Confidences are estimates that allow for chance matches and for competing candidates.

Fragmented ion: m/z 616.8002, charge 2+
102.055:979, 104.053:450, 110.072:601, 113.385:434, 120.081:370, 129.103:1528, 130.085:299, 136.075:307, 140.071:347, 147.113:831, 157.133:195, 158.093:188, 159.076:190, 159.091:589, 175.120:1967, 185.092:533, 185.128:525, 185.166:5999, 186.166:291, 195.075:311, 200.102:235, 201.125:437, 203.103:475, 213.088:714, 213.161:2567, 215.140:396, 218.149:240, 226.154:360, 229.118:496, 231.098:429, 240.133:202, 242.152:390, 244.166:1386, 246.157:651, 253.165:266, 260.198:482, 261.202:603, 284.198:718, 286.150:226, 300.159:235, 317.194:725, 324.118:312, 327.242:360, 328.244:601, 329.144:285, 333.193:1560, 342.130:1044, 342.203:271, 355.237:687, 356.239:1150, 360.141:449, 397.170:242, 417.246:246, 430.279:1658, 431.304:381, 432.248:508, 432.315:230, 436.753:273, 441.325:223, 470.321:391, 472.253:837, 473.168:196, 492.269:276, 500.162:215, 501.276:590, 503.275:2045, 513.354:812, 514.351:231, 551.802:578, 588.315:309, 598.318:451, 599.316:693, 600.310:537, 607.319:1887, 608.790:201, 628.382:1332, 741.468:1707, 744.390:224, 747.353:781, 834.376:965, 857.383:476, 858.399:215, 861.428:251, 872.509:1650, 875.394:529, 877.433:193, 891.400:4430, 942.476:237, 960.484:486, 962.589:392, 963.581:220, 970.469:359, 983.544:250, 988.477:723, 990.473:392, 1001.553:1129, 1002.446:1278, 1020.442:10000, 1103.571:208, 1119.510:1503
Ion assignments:
  175.120 y(1)
  246.157 y(2)
  317.194 y(3)
  503.275 y(4)
  834.376 y(7)
  891.400 y(8)
  1020.442 y(9)
  1119.510 y(10)
  213.161 b(2)
  342.203 b(3)
  158.093 y(1)-NH3
  185.166 a(2)
  201.125 internal VE-CO
  229.118 internal VE
  102.055 immonium E
  159.091 immonium W
  186.166 a(2) isotope
Proposed peptide: IVEGSEDWAAR [99%]
Modified residues: none
Molecular formula: C53H81N15O19
Share of listed intensity explained: 43%
Bonds covered: 8 of 10
Measured neutral mass: 1231.586 Da
Residues the ladder does not order: S5-D7
Apparently also in the isolation window: ETEMIDRLPK [z=2] - y(1) 147.113, b(2) 231.098, y(2) 244.166, b(3) 360.141, y(4) 513.354, y(5) 628.382, y(6) 741.468, y(7) 872.509, b(7) 875.394, b(8) 988.477, y(8) 1001.553

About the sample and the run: The study's record names Nitratidesulfovibrio vulgaris str. Hildenborough and Methanococcus maripaludis S2. The sample: material: whole cells; medium: CCMA medium, anaerobic, 37 °C; time: stationary phase. Protease: trypsin. For these measurements the instrument was Orbitrap Exploris 480 and fragmentation was done by HCD.